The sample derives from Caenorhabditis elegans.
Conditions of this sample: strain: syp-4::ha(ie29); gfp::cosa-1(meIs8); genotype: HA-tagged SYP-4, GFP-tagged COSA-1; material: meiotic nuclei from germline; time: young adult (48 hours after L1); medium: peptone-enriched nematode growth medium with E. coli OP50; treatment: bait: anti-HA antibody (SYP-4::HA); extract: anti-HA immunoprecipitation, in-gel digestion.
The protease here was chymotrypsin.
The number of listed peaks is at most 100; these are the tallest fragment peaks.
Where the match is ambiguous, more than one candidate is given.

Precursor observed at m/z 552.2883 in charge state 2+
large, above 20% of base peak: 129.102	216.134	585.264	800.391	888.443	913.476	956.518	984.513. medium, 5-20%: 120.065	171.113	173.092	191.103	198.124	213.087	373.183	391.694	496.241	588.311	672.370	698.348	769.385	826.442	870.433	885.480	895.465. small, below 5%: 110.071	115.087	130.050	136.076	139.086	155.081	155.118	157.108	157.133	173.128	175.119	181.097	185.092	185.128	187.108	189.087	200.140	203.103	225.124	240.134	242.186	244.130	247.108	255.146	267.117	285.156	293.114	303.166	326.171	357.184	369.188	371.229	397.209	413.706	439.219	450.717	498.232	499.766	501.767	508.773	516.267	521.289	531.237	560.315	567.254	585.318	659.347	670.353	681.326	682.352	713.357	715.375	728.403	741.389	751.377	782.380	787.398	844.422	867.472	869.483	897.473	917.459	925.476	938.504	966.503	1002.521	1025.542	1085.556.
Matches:
  SKSERPDLAT [0.99]
Molecular formula: C45H78N14O18 | Calculated monoisotopic mass: 1102.5619 Da | Share of listed intensity explained: 58% | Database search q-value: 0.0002 | Protein: Probable electron transfer flavoprotein subunit alpha, mitochondrial (F27D4.1, Q93615) | Protein positions: 206-215 | Taxon: Caenorhabditis elegans | Measured neutral mass: 1102.562 Da
Peaks accounted for: y8+ at 888.443, b7+ at 800.391, b8+ at 913.476, b9+ at 984.513, a9+ at 956.518, b2+ at 216.134, y1+ at 120.065, a8+ at 885.480, y2+ at 191.103, b5+ at 588.311, b2-H2O+ at 198.124, y8-H2O+ at 870.433, int. SER at 373.183, int. PD at 213.087, y2-H2O+ at 173.092, b7-H2O++ at 391.694, b8-H2O+ at 895.465, y6+ at 672.370, y9++ at 508.773, b9-H2O+ at 966.503, int. ERPD at 498.232, int. PDL at 326.171, int. PDLA at 397.209, b3+ at 303.166, y5+ at 516.267, b7-H2O+ at 782.380, int. LA at 185.128, b3-H2O+ at 285.156, int. LA-CO at 157.133, a5+ at 560.315, int. PD-CO at 185.092, y9-H2O++ at 499.766, int. RPD at 369.188